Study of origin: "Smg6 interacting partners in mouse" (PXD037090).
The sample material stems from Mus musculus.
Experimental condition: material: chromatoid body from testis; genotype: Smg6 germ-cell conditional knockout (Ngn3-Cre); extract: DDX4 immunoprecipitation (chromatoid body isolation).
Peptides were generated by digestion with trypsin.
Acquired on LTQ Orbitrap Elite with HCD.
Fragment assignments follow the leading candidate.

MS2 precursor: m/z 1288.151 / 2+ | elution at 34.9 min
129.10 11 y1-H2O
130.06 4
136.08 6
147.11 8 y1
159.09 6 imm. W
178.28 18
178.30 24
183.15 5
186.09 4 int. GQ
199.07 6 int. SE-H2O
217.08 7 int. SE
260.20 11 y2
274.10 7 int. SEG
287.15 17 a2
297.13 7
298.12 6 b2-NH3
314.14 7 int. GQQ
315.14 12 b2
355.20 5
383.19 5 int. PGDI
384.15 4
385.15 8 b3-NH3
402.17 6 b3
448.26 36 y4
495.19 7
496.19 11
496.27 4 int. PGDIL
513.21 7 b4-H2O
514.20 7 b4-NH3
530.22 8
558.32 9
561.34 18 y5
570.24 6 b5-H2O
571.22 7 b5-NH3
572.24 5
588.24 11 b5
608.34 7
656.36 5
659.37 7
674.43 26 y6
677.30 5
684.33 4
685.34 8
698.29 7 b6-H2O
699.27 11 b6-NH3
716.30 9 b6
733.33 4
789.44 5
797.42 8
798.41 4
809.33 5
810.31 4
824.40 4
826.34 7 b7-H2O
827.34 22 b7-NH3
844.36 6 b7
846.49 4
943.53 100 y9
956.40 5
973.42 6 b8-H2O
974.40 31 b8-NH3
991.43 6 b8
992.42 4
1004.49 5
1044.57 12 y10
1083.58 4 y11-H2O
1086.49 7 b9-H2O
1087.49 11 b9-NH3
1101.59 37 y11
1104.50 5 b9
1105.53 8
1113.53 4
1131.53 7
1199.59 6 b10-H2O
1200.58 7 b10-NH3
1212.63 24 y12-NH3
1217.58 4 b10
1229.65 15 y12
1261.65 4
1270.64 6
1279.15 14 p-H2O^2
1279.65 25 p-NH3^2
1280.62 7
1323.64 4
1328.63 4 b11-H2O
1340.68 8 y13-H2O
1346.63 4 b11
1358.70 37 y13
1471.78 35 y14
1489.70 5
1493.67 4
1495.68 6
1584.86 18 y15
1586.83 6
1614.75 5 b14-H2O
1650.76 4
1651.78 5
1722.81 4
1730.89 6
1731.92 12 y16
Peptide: QWSEGQQFLLEQGTPGDILGMLK [high, 99%]
PTMs: none
Molecular formula: C115H179N29O36S
Calculated mass: 2574.2788 Da
Intensity explained: 73%
Source protein: Protein AF-10 (Mllt10, O54826)
Residues: 725-747
Organism: Mus musculus
Neutral mass: 2574.287 Da